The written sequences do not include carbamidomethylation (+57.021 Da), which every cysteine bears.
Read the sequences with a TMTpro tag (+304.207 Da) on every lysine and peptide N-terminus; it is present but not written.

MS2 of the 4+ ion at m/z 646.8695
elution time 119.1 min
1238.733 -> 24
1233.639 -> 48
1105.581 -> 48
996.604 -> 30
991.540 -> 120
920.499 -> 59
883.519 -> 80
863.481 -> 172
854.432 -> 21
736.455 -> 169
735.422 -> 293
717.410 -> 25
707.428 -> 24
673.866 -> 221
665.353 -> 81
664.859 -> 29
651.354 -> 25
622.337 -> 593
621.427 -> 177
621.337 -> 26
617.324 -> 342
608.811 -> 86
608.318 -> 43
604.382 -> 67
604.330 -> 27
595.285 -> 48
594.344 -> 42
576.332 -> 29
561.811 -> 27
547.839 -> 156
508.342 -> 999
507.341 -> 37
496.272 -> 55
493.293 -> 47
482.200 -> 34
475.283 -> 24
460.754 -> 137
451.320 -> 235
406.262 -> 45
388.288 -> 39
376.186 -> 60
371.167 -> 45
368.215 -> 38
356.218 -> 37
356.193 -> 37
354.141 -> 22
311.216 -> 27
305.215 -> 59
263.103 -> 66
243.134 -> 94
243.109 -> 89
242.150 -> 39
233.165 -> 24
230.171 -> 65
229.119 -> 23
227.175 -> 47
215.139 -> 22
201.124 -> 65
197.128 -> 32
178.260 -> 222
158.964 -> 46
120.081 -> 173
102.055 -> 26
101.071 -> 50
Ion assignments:
101.07 Imm-Q
102.06 Imm-E
120.08 Imm-F
201.12 DL-CO internal
215.14 EI-CO internal
227.18 LL internal
229.12 DL internal
242.15 IQ internal
243.11 NQ internal
243.13 EI internal
263.10 FD internal
305.22 tag ion
311.22 y3^2
356.19 NQL internal
356.22 LLE internal
371.17 QGAN internal
376.19 LFD internal
406.26 b1
451.32 y1
475.28 b2-H2O
493.29 b2
508.34 y2
594.34 a3
604.33 b3-H2O
621.43 y3
622.34 b3
707.43 a4
717.41 b4-H2O
735.42 b4
736.46 y4
863.48 b5
883.52 y5
920.50 b6
991.54 b7
996.60 y6
1105.58 b8
1233.64 b9
1238.73 y8
What it could be:
1. TSEIQGANQLLELFDLGK - 99%
Modified residues: only the fixed ones; Bond coverage: 16 of 17; Observed mass: 2583.449 Da; Order not shown by the fragments: L11-E12

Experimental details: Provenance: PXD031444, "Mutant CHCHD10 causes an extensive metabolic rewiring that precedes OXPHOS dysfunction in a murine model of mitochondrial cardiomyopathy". The sample was obtained from Mus musculus. Recorded for this sample: material: heart. The protease here was trypsin. Fragmentation was carried out by HCD, with Orbitrap Fusion Lumos as the instrument.